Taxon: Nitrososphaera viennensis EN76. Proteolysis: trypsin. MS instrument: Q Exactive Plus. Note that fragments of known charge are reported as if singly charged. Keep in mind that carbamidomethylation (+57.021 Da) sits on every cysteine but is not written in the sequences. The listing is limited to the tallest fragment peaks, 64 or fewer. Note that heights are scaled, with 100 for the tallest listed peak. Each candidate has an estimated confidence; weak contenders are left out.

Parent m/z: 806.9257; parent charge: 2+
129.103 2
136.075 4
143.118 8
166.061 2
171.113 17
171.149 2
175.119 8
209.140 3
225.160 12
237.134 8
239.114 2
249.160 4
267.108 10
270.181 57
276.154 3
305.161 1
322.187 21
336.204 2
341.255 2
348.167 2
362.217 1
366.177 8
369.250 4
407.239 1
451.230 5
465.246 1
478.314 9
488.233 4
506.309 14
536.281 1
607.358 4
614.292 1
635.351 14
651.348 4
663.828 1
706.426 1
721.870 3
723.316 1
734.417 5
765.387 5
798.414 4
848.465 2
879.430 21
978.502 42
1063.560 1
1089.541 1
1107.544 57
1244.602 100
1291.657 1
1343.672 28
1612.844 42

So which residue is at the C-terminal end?
Arginine, symbol R.

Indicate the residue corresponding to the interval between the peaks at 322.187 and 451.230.
The separation is 129.043, consistent with glutamate (E) at residue mass 129.043.

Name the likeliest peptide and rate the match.
GLVVHEVNNTVEFR - 99%

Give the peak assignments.
1244.602 y10
1107.544 y9
270.181 b3
1612.844 precursor
978.502 y8
1343.672 y11
322.187 y2
879.430 y7
171.113 b2
635.351 b6
506.309 b5
267.108 HE internal
478.314 a5
237.134 VH internal
366.177 VHE internal
175.119 y1
143.118 a2
765.387 y6
734.417 b7
451.230 y3
607.358 a6
798.414 precursor-NH3^2
651.348 y5
369.250 b4
209.140 VH-CO internal
721.870 y12^2
848.465 b8
336.204 VVH internal
341.255 a4
239.114 HE-CO internal
348.167 VHE-H2O internal
1291.657 b12
465.246 VVHE internal
706.426 a7
1089.541 y9-H2O
663.828 y11-NH3^2
1063.560 b10
305.161 y2-NH3
614.292 y10-NH3^2

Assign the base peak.
The peak at m/z 1244.602 is assigned to y10, which represents the last 10 residues (HEVNNTVEFR), charge 1+.

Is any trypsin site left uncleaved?
No missed sites.